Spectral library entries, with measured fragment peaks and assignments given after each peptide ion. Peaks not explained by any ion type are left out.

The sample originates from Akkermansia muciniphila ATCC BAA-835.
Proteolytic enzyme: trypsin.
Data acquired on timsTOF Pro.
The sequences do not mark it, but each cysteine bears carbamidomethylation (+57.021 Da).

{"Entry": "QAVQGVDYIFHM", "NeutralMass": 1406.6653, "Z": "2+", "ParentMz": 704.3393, "m_z": [281.1596, 282.1440, 285.1559, 287.1184, 299.1721, 409.2217, 410.2082, 427.2278, 434.1811, 467.2242, 484.2488, 546.2420, 547.2697, 566.2903, 583.3142, 596.2711, 620.8118, 640.3134, 710.3291, 825.3554, 956.4842, 981.4491, 1092.4730, 1103.5563, 1109.5040, 1208.5704, 1240.6028, 1407.6680], "intensity": [32, 111, 34, 171, 327, 38, 57, 113, 249, 202, 53, 82, 211, 45, 79, 43, 32, 45, 222, 404, 58, 424, 211, 60, 343, 263, 119, 1000], "assignment": ["b3-H2O", "b3-NH3", "internal VQG", "y2", "b3", "b4-H2O", "b4-NH3", "b4", "y3", "b5-NH3", "b5", "y9-H2O++", "y4", "b6-NH3", "b6", "y10-NH3++", "b11-H2O++", "y11++", "y5", "y6", "b9-H2O", "y8", "y9-NH3", "b10-H2O", "y9", "y10", "b11-H2O", "prec"]}
Chance of being right: 99%